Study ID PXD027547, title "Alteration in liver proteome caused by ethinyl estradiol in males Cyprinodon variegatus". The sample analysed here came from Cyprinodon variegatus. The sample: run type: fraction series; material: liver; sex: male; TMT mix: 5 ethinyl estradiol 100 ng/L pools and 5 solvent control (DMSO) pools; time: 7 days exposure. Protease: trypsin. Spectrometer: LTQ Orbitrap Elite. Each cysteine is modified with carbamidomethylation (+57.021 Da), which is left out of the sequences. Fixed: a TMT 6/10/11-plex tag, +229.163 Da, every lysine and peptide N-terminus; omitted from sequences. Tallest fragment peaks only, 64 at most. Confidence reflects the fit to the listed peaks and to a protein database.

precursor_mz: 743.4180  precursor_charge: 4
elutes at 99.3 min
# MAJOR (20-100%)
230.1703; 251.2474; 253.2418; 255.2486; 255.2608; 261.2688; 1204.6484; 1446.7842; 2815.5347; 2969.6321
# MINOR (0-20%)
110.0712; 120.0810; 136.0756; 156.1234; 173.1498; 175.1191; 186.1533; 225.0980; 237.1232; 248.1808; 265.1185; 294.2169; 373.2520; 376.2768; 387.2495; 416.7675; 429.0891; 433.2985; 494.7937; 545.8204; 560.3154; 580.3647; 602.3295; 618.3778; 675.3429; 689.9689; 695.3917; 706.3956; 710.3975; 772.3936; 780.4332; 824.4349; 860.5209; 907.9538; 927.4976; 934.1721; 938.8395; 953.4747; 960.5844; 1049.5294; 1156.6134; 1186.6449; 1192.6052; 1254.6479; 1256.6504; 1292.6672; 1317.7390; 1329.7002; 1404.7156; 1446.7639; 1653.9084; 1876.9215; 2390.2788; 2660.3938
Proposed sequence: KGESQTDIEITKEEDFGK - secure
Formula: C119[13C]16H220N26[15N]4O43
Precursor error: +2.0 ppm
Explained intensity: 32%
Cleavages seen: 14 of 17
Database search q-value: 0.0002
Precursor neutral mass: 2969.643 Da
Order not shown by the fragments: G2-E3, T6-D7, T11-K12
Fragment matches:
mz,ion
1204.6484,b7
230.1703,intact tag
1446.7842,b9
580.3647,y3
1317.7390,b8
953.4747,y6
387.2495,b3++
494.7937,b5++
1653.9084,y10
695.3917,y4
824.4349,y5
376.2768,y1
1186.6449,b7-H2O
433.2985,y2
120.0810,Imm-F
1192.6052,y17++
294.2169,b1++
706.3956,y8++
860.5209,b4
780.4332,b10++